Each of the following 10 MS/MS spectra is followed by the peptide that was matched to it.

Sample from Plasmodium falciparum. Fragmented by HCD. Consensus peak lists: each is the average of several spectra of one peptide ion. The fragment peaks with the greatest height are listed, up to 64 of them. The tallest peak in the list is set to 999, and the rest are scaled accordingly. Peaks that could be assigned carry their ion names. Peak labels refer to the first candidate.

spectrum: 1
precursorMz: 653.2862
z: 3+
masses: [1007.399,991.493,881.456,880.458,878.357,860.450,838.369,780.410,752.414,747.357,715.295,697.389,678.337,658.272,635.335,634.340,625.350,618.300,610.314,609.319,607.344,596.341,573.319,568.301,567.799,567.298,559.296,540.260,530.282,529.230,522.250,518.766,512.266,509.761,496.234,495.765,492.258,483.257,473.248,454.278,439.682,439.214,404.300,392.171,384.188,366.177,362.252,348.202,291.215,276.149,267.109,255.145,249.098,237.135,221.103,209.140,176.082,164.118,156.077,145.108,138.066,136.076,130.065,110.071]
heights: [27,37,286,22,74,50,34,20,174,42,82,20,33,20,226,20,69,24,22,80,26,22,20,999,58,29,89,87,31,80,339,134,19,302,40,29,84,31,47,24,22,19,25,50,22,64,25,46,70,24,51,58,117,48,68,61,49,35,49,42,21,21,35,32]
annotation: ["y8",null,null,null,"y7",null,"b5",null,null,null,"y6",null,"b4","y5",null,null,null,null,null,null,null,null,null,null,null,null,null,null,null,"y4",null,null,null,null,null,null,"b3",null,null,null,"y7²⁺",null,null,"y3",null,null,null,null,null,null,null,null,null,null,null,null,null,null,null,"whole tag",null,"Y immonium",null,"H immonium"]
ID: [iTRAQ4plex]-FAEWC[Carbamidomethyl]LEYGEHGC[Carbamidomethyl]R 90%

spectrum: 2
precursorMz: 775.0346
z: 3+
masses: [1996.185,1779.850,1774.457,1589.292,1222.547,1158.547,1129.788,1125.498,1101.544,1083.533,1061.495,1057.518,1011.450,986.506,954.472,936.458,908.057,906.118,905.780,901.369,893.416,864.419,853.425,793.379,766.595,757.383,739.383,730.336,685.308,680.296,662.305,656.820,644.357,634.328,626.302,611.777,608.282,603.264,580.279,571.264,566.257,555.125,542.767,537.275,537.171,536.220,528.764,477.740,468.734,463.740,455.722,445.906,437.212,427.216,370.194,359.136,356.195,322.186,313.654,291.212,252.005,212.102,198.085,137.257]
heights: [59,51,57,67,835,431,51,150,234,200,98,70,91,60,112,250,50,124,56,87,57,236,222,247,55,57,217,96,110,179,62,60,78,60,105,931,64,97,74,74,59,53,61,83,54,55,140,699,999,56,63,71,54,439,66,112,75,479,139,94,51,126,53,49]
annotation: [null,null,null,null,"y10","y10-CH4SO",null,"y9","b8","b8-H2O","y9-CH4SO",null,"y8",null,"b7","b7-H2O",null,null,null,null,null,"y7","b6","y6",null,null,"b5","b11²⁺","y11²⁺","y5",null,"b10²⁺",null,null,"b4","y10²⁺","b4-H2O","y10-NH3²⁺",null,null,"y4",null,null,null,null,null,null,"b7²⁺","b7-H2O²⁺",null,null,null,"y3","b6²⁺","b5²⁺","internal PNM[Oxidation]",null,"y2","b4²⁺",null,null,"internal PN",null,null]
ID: [iTRAQ4plex]-EHNTLNTFPNM[Oxidation]ALNEDFR 99%

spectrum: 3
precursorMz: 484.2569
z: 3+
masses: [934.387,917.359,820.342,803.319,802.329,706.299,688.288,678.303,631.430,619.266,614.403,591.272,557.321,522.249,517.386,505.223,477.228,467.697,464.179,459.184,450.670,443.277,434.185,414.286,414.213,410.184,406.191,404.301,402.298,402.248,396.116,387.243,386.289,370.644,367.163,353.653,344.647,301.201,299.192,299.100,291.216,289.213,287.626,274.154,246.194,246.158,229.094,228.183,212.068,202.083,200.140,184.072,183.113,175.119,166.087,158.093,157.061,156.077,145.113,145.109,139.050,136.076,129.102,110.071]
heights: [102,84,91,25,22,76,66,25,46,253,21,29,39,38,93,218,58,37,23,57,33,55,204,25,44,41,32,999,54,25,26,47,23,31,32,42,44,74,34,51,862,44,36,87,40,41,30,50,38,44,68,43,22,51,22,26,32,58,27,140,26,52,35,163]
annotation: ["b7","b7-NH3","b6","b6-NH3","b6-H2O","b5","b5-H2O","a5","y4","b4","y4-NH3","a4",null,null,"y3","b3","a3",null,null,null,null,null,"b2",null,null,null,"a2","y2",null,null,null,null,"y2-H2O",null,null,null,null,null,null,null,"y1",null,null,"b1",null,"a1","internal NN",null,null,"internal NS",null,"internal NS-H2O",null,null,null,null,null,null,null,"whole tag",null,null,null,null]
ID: [iTRAQ4plex]-EC[Carbamidomethyl]ANSNNILK[iTRAQ4plex] 99%

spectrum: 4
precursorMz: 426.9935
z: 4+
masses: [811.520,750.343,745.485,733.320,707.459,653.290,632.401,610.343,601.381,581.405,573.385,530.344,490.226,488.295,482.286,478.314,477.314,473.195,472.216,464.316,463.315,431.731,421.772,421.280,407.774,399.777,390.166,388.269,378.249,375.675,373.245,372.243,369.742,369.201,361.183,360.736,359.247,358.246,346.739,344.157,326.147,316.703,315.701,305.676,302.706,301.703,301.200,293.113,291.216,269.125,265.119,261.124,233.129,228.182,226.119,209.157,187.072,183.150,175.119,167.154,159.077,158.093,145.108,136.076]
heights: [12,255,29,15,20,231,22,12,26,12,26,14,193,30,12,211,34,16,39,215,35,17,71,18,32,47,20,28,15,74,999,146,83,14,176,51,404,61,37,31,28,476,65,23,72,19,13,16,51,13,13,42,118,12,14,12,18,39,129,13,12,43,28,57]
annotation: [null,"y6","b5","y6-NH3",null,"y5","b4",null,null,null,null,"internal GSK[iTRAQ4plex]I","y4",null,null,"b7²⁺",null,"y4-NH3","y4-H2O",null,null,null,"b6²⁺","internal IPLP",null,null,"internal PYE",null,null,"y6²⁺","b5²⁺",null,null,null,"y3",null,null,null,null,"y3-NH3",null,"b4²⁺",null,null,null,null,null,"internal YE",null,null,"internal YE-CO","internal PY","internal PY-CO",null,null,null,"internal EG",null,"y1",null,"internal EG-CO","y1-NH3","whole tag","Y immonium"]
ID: [iTRAQ4plex]-AGSK[iTRAQ4plex]IPLPYEGER 99%

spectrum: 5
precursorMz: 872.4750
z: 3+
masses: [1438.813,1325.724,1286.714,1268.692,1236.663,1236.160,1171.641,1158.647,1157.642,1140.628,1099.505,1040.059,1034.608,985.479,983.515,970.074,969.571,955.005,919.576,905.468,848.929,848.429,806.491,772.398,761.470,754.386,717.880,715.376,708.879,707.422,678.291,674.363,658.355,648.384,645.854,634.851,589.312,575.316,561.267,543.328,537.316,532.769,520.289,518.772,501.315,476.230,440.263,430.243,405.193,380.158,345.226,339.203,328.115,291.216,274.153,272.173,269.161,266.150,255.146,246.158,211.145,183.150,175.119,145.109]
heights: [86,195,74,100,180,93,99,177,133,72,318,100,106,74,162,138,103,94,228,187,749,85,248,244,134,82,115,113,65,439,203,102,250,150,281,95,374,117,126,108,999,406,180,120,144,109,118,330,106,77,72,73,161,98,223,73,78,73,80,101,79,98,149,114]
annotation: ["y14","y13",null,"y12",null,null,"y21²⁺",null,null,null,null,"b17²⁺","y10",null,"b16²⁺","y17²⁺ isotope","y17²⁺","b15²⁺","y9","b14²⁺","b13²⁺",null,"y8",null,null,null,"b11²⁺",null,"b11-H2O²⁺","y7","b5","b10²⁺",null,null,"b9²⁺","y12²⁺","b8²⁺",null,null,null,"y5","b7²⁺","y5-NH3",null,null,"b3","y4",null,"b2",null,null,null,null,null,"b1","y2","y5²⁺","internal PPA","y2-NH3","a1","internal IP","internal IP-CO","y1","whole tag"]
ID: [iTRAQ4plex]-EMASDNK[iTRAQ4plex]LLGSFDLVGIPPAPR 99%

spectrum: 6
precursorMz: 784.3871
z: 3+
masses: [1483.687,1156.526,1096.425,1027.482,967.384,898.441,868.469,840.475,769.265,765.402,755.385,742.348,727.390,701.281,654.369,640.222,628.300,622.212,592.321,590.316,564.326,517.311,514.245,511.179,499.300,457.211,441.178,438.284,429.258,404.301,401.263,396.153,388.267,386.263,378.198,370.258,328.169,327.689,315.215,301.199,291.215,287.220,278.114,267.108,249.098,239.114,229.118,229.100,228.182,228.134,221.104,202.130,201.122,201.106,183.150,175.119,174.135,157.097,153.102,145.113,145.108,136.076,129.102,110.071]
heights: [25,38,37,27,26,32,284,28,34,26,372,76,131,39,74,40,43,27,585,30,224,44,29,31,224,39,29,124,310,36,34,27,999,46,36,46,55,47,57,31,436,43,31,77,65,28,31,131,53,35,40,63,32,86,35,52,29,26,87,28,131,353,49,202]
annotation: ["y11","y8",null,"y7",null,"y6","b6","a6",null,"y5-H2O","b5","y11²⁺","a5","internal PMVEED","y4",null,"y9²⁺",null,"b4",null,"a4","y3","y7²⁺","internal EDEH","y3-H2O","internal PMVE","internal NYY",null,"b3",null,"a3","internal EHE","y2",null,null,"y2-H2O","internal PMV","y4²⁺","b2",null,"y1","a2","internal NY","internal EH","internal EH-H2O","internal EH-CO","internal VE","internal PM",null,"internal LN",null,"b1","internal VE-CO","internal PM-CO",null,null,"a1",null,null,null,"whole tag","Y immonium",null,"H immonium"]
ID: [iTRAQ4plex]-GLNYYLPMVEEDEHEPK[iTRAQ4plex] 99%

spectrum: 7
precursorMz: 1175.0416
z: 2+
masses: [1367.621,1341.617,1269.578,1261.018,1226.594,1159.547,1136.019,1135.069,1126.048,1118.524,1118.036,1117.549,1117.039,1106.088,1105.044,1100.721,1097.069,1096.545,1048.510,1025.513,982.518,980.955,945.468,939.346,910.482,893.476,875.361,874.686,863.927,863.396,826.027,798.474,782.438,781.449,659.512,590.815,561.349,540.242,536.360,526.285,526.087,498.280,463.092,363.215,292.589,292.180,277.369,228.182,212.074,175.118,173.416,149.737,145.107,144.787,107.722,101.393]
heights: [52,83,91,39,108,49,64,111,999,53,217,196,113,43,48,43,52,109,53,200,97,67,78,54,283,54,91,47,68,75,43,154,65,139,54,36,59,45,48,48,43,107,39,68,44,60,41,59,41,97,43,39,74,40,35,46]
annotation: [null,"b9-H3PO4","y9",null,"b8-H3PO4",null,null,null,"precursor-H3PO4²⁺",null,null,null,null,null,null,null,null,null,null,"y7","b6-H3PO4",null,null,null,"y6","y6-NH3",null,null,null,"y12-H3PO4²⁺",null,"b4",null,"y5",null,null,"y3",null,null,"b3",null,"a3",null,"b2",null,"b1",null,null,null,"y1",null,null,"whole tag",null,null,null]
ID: [iTRAQ4plex]-FAYK[iTRAQ4plex]S[Phospho]DEDDEGYNK[iTRAQ4plex]R 99%

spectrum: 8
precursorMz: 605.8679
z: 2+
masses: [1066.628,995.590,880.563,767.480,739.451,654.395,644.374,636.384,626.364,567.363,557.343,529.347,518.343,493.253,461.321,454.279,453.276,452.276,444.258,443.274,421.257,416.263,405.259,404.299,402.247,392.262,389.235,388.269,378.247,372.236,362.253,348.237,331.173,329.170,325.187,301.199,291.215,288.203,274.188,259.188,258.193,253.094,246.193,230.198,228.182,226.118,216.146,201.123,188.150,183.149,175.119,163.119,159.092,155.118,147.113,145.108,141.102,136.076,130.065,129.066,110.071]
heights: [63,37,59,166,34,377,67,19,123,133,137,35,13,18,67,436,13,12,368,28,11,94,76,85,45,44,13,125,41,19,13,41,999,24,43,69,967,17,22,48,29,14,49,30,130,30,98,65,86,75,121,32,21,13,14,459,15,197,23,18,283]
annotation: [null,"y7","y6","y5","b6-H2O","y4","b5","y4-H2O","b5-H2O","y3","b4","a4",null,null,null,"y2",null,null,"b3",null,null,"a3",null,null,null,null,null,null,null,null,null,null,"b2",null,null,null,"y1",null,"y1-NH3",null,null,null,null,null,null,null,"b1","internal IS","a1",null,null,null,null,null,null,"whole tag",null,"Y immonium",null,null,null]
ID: [iTRAQ4plex]-ADIISLYK[iTRAQ4plex] 99%

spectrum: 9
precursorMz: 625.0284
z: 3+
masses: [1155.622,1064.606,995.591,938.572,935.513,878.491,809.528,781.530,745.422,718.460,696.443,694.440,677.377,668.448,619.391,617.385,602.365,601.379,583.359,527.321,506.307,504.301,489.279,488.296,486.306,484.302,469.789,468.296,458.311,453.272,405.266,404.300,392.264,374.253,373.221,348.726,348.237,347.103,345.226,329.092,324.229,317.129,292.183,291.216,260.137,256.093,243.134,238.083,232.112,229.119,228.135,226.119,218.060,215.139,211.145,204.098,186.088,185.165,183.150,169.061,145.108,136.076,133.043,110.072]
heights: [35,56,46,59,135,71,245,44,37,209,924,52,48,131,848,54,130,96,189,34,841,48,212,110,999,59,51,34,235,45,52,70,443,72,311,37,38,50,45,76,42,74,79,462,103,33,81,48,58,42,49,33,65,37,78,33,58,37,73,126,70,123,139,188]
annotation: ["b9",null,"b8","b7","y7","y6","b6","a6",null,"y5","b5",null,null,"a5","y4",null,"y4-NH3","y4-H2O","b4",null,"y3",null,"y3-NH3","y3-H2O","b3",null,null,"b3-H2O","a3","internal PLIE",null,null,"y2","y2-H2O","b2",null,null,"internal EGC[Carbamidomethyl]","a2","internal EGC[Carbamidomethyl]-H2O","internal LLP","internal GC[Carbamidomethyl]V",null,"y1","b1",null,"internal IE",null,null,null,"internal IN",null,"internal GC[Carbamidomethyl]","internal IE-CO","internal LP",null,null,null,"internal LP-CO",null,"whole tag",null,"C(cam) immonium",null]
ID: [iTRAQ4plex]-DLLPLIEGC[Carbamidomethyl]VINTK[iTRAQ4plex] 99%

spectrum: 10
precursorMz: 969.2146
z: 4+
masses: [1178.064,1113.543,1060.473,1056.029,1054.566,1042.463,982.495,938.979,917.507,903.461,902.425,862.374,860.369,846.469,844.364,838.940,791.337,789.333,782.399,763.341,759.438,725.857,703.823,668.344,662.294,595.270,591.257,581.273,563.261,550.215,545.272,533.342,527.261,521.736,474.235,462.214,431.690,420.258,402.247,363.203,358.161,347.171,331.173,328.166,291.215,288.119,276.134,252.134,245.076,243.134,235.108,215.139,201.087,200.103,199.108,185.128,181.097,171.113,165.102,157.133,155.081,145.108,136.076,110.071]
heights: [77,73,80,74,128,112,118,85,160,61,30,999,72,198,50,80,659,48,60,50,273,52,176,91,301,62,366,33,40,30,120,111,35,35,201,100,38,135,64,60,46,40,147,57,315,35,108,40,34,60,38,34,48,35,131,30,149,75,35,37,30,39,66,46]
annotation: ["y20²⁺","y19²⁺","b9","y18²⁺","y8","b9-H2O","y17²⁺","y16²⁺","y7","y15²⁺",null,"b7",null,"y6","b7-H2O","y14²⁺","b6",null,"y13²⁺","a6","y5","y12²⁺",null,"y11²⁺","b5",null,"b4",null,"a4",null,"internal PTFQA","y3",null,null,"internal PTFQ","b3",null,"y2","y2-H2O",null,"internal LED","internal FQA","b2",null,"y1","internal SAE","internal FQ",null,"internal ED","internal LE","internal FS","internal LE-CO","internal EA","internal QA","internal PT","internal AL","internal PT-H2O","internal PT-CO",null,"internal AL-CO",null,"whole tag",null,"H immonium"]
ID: [iTRAQ4plex]-ADMEAEAPTFQALEDFSAELIDSGHHASPEIEK[iTRAQ4plex] 99%